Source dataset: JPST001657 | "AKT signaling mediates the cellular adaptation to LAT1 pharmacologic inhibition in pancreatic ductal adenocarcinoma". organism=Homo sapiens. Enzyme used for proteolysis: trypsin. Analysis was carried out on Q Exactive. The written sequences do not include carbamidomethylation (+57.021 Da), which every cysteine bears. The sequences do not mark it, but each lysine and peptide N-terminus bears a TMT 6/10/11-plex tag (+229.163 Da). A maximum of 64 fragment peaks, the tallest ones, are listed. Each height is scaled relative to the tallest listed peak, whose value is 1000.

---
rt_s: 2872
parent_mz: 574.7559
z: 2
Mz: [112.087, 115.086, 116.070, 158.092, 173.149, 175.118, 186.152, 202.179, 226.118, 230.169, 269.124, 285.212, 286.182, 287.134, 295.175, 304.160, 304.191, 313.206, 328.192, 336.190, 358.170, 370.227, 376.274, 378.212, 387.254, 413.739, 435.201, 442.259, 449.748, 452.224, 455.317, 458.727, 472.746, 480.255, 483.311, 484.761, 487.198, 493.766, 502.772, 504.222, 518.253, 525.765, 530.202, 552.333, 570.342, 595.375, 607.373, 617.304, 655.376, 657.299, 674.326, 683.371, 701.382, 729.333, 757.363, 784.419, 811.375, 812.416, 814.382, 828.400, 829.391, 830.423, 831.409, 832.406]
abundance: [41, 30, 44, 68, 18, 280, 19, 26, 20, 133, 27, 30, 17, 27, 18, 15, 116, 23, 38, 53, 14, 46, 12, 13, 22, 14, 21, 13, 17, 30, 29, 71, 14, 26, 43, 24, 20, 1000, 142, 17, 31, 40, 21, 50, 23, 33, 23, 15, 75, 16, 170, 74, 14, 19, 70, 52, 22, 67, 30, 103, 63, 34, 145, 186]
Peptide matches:
#1 M[Oxidation]GLS[Phospho]MER (confidence 0.99)
Theoretical neutral mass: 1147.4970 Da
Explained intensity: 23%
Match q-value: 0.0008
Organism: Homo sapiens
Precursor neutral mass: 1147.497 Da
Order not shown by the fragments: M1-S4
Ion assignments: 112.087 = imm R-NH3, 158.092 = y1-NH3, 175.118 = y1, 230.169 = whole tag, 287.134 = y2-NH3, 304.160 = y2, 370.227 = b2-CH4SO, 435.201 = y3, 483.311 = b3-CH4SO, 504.222 = y4-H3PO4, 525.765 = precursor-H3PO4^2, 617.304 = y5-H3PO4, 674.326 = y6-H3PO4